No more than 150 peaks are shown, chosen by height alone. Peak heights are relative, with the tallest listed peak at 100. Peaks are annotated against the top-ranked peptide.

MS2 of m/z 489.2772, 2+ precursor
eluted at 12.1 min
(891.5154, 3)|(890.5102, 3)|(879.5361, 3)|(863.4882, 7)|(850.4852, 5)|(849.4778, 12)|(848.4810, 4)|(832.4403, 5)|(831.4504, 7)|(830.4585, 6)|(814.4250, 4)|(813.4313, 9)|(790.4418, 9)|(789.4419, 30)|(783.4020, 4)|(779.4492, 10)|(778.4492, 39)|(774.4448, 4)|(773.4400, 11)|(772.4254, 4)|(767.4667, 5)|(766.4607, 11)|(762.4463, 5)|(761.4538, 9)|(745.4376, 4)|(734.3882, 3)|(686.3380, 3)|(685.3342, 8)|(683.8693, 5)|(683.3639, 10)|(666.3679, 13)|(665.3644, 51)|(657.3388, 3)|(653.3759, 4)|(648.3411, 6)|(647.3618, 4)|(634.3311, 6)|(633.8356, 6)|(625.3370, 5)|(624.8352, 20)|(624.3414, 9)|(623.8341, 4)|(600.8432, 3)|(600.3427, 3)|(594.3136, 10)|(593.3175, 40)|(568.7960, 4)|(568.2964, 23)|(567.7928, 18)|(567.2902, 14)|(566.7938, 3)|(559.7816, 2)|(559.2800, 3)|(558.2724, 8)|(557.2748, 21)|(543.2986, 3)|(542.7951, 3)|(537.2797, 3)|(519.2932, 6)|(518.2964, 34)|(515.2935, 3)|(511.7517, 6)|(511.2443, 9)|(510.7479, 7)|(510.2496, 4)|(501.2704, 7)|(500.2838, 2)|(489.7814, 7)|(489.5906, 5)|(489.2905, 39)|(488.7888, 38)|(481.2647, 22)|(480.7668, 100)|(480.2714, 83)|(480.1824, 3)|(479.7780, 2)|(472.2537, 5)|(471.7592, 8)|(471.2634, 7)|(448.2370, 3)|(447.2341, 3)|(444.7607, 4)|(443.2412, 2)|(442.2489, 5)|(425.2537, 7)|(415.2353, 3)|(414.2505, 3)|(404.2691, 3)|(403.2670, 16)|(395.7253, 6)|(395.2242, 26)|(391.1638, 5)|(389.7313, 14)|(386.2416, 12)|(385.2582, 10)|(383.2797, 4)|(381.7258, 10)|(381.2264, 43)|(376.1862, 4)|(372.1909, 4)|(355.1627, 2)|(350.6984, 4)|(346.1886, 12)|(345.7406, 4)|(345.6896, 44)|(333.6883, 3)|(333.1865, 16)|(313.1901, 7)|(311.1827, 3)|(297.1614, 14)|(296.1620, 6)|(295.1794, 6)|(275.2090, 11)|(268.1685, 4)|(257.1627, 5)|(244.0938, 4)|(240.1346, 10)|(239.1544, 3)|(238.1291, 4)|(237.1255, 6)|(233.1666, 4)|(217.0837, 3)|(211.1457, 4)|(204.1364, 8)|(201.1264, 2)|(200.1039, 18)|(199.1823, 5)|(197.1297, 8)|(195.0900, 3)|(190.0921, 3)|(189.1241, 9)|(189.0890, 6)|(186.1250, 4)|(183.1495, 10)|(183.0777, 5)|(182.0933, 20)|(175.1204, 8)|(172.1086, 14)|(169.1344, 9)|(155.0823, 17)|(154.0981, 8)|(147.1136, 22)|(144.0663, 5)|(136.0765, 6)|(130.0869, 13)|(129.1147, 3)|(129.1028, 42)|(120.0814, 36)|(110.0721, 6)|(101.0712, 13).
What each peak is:
y1	147.11
y2	275.21
y3	403.27
y4	518.30
y5	665.36
y5++	333.19
y6	778.45
y6++	389.73
b2	200.10
b3	313.19
y1-H2O	129.10
y1-NH3	130.09
y3-H2O	385.26
y3-NH3	386.24
y4-H2O	500.28
y4-NH3	501.27
y5-NH3	648.34
b2-H2O	182.09
b2-NH3	183.08
b3-H2O	295.18
b3-NH3	296.16
b4-H2O	442.25
b5-H2O	557.27
b6-H2O	685.33
b7-H2O	813.43
a1	101.07
a2	172.11
prec-H2O++	480.27
prec-NH3++	480.77
internal DQ	244.09
internal QK	257.16
internal DQK	372.19
internal LFD	376.19
internal FDQ	391.16
F immonium	120.08
y5++ isotope	333.69
y3 isotope	404.27
prec-NH3++ isotope	481.26
y5 isotope	666.37
b6-H2O isotope	686.34
y6 isotope	779.45
Peptide: QALFDQKK 99%
Formula: C44H72N12O13
Calculated monoisotopic mass: 976.5342 Da
Cleavages seen: 6 of 7
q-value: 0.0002
Order not shown by the fragments: Q1-A2

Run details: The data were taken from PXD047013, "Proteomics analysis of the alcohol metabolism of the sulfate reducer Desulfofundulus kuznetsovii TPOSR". The material is from Desulfofundulus sp. TPOSR. Experimental condition: strain: TPOSR (DSM 110707); genome: GCF_011393055.1; material: cells; treatment: lactate (20 mM) as electron donor; time: mid-exponential phase. The digesting enzyme was trypsin. The peptide ions were fragmented by HCD; the mass spectrometer was Orbitrap Exploris 480.